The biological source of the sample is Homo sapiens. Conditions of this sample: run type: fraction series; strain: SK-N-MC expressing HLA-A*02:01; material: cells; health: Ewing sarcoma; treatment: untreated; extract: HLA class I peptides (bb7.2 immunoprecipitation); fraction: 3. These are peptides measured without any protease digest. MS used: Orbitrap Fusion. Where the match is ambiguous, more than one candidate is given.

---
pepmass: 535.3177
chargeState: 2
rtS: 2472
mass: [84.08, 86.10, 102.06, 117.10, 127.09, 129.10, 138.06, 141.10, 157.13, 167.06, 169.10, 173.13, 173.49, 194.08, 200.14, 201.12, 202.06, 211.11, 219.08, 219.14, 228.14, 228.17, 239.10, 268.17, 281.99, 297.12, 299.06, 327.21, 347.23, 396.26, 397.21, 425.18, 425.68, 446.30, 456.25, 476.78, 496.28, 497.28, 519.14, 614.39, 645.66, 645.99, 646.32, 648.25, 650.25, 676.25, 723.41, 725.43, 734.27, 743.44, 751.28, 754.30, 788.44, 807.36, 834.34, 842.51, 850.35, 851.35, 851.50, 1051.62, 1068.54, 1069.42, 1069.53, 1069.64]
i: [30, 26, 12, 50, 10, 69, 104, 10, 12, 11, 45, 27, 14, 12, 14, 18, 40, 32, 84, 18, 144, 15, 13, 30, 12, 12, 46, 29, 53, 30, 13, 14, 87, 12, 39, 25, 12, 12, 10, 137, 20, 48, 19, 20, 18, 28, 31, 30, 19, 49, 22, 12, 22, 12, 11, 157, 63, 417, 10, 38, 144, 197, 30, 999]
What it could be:
- VQVEPAVKTV (prob. 99%)
Mods: none | Chemical formula: C48H84N12O15 | Precursor error: +2.7 ppm | Explained intensity: 50% | From protein: Protein PRRC2C (PRRC2C, Q9Y520) | Position in protein: 1113-1122 | Species: Homo sapiens | Measured neutral mass: 1068.621 Da
Fragment ions: 219.14 is y2, 347.23 is y3, 446.30 is y4, 614.39 is y6, 743.44 is y7, 842.51 is y8, 228.14 is b2, 327.21 is b3, 456.25 is b4, 723.41 is b7, 851.50 is b8, 476.78 is b9++, 201.12 is y2-H2O, 725.43 is y7-H2O, 211.11 is b2-NH3, 200.14 is a2, 1069.64 is parent, 268.17 is int. PAV, 396.26 is int. PAVK, 397.21 is int. VEPA, 84.08 is imm K-NH3, 102.06 is imm E